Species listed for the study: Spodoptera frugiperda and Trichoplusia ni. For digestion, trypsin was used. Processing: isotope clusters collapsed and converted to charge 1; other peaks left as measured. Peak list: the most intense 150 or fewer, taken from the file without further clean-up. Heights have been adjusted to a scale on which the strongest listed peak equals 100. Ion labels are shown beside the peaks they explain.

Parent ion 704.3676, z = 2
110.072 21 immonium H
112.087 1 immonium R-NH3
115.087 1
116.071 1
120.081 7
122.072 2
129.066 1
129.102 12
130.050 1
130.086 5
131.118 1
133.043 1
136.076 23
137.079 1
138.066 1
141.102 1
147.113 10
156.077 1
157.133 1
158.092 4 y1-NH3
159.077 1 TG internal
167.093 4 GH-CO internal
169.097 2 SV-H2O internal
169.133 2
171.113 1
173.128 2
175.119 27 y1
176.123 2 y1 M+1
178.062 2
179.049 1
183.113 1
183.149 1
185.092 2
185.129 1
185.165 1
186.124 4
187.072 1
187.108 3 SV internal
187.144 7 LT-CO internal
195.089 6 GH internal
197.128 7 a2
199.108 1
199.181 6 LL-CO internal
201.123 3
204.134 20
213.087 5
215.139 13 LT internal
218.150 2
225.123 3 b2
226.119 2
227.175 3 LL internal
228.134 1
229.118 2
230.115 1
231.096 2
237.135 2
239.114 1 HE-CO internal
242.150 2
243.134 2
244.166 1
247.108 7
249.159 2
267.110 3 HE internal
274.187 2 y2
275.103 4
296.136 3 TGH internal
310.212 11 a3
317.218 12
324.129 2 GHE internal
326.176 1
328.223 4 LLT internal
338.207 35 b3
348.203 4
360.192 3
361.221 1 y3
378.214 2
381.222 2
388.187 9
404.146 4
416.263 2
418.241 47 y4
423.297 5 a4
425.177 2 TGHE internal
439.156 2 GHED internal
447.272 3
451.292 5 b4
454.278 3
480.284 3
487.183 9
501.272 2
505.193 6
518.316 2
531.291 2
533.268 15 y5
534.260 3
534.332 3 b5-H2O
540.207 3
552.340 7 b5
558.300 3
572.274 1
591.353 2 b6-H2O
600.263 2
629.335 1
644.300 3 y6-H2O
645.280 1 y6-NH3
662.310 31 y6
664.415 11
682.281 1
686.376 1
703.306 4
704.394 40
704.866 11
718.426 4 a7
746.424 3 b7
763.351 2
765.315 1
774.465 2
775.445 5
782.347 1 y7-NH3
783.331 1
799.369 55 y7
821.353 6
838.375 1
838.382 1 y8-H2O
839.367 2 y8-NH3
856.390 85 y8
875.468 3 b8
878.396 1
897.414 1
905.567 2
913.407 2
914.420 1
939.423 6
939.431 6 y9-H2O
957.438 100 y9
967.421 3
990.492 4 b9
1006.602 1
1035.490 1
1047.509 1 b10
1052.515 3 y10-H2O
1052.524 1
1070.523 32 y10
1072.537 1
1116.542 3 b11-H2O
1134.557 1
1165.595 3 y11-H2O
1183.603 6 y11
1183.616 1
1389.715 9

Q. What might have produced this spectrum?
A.
- [Gln->pyro-Glu]-QLLLTGHEDGSVR (99%)

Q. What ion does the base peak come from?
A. The peak at m/z 957.438 is assigned to y9, which represents the last 9 residues (TGHEDGSVR), charge 1+.

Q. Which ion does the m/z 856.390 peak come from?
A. m/z 856.390 is assigned as y8, that is, the last 8 residues (GHEDGSVR), charge 1+.